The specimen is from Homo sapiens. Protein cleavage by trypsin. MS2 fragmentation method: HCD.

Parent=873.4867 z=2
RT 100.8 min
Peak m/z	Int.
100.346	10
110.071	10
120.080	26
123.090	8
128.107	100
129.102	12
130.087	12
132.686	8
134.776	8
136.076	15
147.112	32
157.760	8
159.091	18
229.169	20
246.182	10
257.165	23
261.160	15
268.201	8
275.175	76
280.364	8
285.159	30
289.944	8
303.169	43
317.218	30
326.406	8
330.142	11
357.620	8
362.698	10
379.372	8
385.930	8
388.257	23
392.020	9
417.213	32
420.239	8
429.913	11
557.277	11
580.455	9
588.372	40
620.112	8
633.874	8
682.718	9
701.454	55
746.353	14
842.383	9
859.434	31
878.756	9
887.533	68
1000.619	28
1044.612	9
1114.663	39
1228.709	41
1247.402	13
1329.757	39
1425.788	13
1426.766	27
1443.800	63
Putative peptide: [Acetyl]-IFNTNNLWISLAAVK
Confidence: 0.99
Modifications: acetylation on the N-terminus; Molecular formula: C82H128N20O22; Monoisotopic mass: 1744.9512 Da; Matched intensity: 75%; Bond coverage: 12 of 14; Protein's organism: Homo sapiens; Measured neutral mass: 1744.959 Da; Stretches of unproven order: I1-F2, S10-L11
Annotated peaks:
y1+: 147.112
y2+: 246.182
y3+: 317.218
y4+: 388.257
y6+: 588.372
y7+: 701.454
y8+: 887.533
y9+: 1000.619
y10+: 1114.663
y11+: 1228.709
y12+: 1329.757
y13+: 1443.800
b2+: 303.169
b3+: 417.213
b6+: 746.353
b7+: 859.434
y1-H2O+: 129.102
y1-NH3+: 130.087
y13-H2O+: 1425.788
y13-NH3+: 1426.766
b2-H2O+: 285.159
a1+: 128.107
a2+: 275.175
int(NTN): 330.142
F immonium: 120.080
W immonium: 159.091